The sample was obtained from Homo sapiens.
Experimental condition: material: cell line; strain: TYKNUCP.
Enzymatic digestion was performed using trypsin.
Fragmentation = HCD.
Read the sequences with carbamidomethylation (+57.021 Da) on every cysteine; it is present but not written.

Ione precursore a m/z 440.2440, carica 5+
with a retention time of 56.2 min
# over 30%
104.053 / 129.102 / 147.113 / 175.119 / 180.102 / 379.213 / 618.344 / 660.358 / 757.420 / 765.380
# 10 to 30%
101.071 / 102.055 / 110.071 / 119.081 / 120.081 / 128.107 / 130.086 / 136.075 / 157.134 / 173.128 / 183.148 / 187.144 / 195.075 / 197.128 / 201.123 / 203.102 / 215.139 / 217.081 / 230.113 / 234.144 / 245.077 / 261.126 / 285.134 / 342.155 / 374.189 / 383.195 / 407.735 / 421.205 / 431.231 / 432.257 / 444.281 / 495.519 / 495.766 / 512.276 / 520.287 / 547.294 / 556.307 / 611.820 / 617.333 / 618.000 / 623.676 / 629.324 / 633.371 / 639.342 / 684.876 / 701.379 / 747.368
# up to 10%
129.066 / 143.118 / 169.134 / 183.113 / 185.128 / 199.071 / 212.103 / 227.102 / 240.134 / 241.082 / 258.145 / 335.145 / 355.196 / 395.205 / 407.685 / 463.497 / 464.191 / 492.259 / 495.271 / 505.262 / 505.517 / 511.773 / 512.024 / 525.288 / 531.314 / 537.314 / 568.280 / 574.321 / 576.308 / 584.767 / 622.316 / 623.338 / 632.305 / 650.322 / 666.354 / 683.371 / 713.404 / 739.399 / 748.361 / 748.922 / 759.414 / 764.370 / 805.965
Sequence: VTQEEIKKEPEKPIDREK at M+1 90%
Mods: none | Chemical formula: C95H162N26O33 | Intensity explained: 31% | Backbone bonds with an ion: 10 of 17 | Neutral mass: 2196.184 Da (M+1 peak)
Assignments: y(1) (147.113); y(3) (432.257); y(5) (660.358); y(6) (757.420); y(6)++ (379.213); y(9)++ (556.307); y(11)++ (684.876); y(12)++ (748.922); y(13)+++ (537.314); y(15)+++ (623.338); b(2) (201.123); y(1)-H2O (129.102); y(1)-NH3 (130.086); y(2)-H2O (258.145); y(6)-H2O (739.399); y(10)-H2O++ (611.820); b(2)-H2O (183.113); a(2) (173.128); int. KEP (355.196); Imm-Q (101.071); Imm-E (102.055); y(15)+++ 13C (623.676)